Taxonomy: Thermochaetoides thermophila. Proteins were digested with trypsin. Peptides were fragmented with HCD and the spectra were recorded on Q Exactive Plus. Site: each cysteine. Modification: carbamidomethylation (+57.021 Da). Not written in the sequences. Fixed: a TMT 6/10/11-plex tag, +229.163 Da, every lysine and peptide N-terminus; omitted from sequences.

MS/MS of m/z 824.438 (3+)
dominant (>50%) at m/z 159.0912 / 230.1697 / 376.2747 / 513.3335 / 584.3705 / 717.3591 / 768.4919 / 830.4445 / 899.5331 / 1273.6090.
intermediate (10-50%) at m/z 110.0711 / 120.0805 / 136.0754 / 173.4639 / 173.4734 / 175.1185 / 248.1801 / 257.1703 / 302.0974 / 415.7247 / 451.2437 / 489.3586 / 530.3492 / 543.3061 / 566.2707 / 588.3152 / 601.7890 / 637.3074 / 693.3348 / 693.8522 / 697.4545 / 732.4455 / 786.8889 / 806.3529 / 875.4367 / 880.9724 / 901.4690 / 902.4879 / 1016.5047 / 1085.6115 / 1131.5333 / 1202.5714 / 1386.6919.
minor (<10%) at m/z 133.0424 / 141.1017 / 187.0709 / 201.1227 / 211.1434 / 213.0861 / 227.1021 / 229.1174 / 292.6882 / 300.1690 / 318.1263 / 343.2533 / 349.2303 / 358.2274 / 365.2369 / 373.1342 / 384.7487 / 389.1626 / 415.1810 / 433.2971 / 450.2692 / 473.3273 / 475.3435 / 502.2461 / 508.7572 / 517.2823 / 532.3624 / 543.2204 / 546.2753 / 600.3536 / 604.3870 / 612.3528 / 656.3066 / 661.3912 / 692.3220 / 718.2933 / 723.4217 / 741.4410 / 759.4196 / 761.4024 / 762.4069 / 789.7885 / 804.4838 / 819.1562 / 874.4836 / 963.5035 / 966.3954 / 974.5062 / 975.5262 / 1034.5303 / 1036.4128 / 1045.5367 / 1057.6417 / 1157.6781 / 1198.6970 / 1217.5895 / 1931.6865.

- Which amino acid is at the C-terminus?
  The residue is lysine (K).

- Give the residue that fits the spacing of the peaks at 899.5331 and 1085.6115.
  Gap: 186.0784 | Match: tryptophan (W) | Residue mass: 186.0793

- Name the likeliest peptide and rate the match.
  QTEEIADDAAIWMALAHK
Probability correct: 99%
Other possibilities: none close

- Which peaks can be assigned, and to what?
  110.0711 is immonium H, 159.0912 is immonium W, 187.0709 is int. AD, 230.1697 is whole tag, 257.1703 is y2^2+, 292.6882 is y3^2+, 300.1690 is int. IW, 302.0974 is int. ADD, 318.1263 is int. WM, 349.2303 is y4^2+, 358.2274 is b1, 373.1342 is int. ADDA, 376.2747 is y1, 384.7487 is y5^2+, 389.1626 is int. WMA, 415.1810 is int. IADD, 450.2692 is y6^2+, 502.2461 is int. AIWM, 513.3335 is y2, 543.3061 is y7^2+, 584.3705 is y3, 588.3152 is b3, 697.4545 is y4, 717.3591 is b4, 768.4919 is y5, 830.4445 is b5, 899.5331 is y6, 1016.5047 is b7, 1085.6115 is y7, 1131.5333 is b8, 1198.6970 is y8, 1202.5714 is b9, 1273.6090 is b10, 1386.6919 is b11

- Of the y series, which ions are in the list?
  y1, y2, y3, y4, y5, y6, y7 and y8.

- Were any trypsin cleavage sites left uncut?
  Missed cleavages: none.

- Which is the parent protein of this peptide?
  tRNA-specific adenosine-34 deaminase subunit tad3-like protein (CTHT_0008340, G0S010, Chaetomium thermophilum), residues 192 to 209.

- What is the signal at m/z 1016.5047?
  You are looking at b7 at m/z 1016.5047, which corresponds to the first 7 residues (QTEEIAD), charge 1+.